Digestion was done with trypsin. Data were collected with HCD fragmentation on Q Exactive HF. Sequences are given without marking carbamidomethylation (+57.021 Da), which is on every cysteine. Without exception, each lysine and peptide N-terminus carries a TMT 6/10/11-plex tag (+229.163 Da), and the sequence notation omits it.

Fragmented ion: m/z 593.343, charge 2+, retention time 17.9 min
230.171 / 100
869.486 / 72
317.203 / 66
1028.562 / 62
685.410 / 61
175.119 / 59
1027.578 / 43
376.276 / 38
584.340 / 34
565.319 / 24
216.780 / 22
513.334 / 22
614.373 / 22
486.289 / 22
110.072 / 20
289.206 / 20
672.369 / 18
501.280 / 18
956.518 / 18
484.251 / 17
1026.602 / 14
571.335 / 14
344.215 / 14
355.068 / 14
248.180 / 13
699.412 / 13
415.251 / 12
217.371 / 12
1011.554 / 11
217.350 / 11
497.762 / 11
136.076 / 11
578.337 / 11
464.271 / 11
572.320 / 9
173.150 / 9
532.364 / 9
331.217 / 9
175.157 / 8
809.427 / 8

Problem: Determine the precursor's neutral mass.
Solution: Taking the proton mass 1.00728 off the m/z and then multiplying by 2 gives 1184.671 Da.

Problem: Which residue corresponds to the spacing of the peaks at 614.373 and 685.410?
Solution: That is a gap of 71.037, so it matches alanine (A) (residue mass 71.037).

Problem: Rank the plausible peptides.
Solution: {"SPSLAPTQR": "very strong"}

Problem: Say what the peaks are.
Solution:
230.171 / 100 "cleaved tag"
869.486 / 72 "y8"
317.203 / 66 "b1"
1028.562 / 62 "none"
685.410 / 61 "b5"
175.119 / 59 "y1"
1027.578 / 43 "none"
376.276 / 38 "none"
584.340 / 34 "precursor-H2O++"
565.319 / 24 "none"
216.780 / 22 "none"
513.334 / 22 "none"
614.373 / 22 "b4"
486.289 / 22 "none"
110.072 / 20 "none"
289.206 / 20 "a1"
672.369 / 18 "none"
501.280 / 18 "none"
956.518 / 18 "none"
484.251 / 17 "y4-NH3"
1026.602 / 14 "none"
571.335 / 14 "none"
344.215 / 14 "none"
355.068 / 14 "none"
248.180 / 13 "none"
699.412 / 13 "none"
415.251 / 12 "none"
217.371 / 12 "none"
1011.554 / 11 "none"
217.350 / 11 "none"
497.762 / 11 "none"
136.076 / 11 "none"
578.337 / 11 "none"
464.271 / 11 "none"
572.320 / 9 "y5"
173.150 / 9 "none"
532.364 / 9 "none"
331.217 / 9 "none"
175.157 / 8 "none"
809.427 / 8 "none"

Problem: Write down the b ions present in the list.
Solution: b1, b4 and b5.

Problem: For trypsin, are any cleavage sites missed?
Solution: None.

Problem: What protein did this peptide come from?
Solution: Tensin 2 (Tns2, A0A8I6AQ81), residues 985 to 993.